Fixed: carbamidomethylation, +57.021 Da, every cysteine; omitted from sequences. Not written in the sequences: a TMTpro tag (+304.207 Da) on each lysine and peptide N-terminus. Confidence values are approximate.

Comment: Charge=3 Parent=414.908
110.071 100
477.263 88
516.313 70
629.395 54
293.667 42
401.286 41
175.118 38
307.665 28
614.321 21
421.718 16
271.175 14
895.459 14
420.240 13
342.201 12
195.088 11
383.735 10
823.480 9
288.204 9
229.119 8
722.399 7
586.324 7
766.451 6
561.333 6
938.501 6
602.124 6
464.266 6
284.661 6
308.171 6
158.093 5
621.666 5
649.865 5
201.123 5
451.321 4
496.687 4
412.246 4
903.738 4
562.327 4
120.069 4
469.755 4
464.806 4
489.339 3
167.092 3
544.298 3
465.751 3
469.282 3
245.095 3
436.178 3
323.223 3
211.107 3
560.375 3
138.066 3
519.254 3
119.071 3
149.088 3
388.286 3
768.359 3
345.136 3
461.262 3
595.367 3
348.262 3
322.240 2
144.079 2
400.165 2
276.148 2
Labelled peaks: y1 +R 175.118; y2 +I 288.204; y3 +I 401.286; y4 +D 516.313; y5 +I 629.395; y6 +H 766.451; y6(2+) 383.735; y7 +G 823.480; y7(2+) 412.246; b1 +N[Deamidated] 420.240; b2 +G 477.263; b3 +H 614.321; b3(2+) 307.665; b5(2+) +ID 421.718; y1-NH3 158.093; y2-NH3 271.175; b6-NH3 938.501; b6-NH3(2+) 469.755; a3 586.324; internal-GH-CO 167.092; internal-GH 195.088; internal-ID-CO 201.123; internal-ID 229.119; internal-GHI 308.171; internal-IDI 342.201; imm H 110.071
ID: N[Deamidated]GHIDIIR [0.99]
Modified residues: deamidation on N1; Calculated mass: 1241.7053 Da; Share of listed intensity explained: 76%; Bonds covered: 7 of 7; From protein: Caskin-1 (CASKIN1, Q8WXD9); Taxon: Homo sapiens

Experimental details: The sample comes from Homo sapiens. Sample details: run type: fraction series; material: spinal cord tissue; extract: high-pH reversed-phase peptide fraction; fraction: 58. The peptides result from digestion with trypsin. These are HCD spectra acquired on Orbitrap Astral.